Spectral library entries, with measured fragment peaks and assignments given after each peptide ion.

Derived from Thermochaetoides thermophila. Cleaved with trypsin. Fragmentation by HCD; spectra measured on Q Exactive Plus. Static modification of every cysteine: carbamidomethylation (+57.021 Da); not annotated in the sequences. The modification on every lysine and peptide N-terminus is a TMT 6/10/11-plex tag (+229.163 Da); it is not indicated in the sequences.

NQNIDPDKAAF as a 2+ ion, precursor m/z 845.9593
x=110.071 y=505
x=136.075 y=370
x=155.125 y=241
x=169.096 y=217
x=173.149 y=490
x=173.465 y=2213
x=173.474 y=215
x=175.118 y=563
x=175.156 y=307
x=186.152 y=214
x=188.159 y=260
x=199.107 y=295
x=230.169 y=4108 cleaved tag
x=232.139 y=209
x=247.196 y=210
x=248.180 y=3166
x=316.217 y=327 a1
x=326.684 y=342
x=344.212 y=1203 b1
x=365.238 y=298
x=376.274 y=672
x=397.559 y=204
x=397.847 y=212
x=416.233 y=383
x=444.276 y=548 a2
x=472.270 y=995 b2
x=553.637 y=207
x=558.320 y=260 a3
x=570.343 y=387 PDK internal
x=586.313 y=1816 b3
x=613.391 y=327
x=641.381 y=439 PDKA internal
x=642.394 y=327
x=656.392 y=234
x=665.416 y=3563 y4
x=671.403 y=624 a4
x=691.318 y=209
x=692.385 y=1584 b8²⁺
x=693.305 y=232
x=699.397 y=1018 b4
x=712.417 y=479 PDKAA internal
x=713.432 y=232
x=713.907 y=779
x=717.793 y=220
x=720.375 y=244
x=724.366 y=280
x=727.403 y=393
x=727.902 y=1987 b9²⁺
x=739.328 y=213
x=742.440 y=383
x=749.426 y=369
x=763.420 y=2012 b10²⁺
x=767.211 y=208
x=767.402 y=389
x=772.426 y=1049
x=797.395 y=1328 b5-NH3
x=810.111 y=329
x=813.422 y=265
x=814.334 y=305
x=814.424 y=9999 b5
x=823.450 y=312
x=824.099 y=226
x=827.440 y=220
x=830.461 y=237
x=836.953 y=881 precursor-H2O²⁺
x=837.448 y=2361 precursor-NH3²⁺
x=839.815 y=249
x=859.492 y=225 y6-H2O
x=868.470 y=204
x=876.496 y=484
x=877.392 y=225
x=877.495 y=9286 y6
x=894.093 y=224
x=911.483 y=215 b6
x=972.514 y=227
x=975.506 y=366
x=992.524 y=1356 y7
x=1008.487 y=218 b7-H2O
x=1009.483 y=352 b7-NH3
x=1014.490 y=212
x=1026.501 y=2367 b7
x=1087.593 y=233 y8-H2O
x=1105.609 y=570 y8
x=1130.384 y=208
x=1154.585 y=232
x=1196.637 y=217
x=1219.645 y=514 y9
x=1227.629 y=263
x=1297.673 y=235
x=1330.677 y=401 y10-NH3
x=1332.718 y=206
x=1368.709 y=239
x=1370.698 y=205
x=1461.743 y=452
x=1499.365 y=239
x=1515.764 y=355
x=1516.774 y=445
x=1532.780 y=745
x=1533.789 y=1554
x=1536.786 y=1276
Match probability: 99%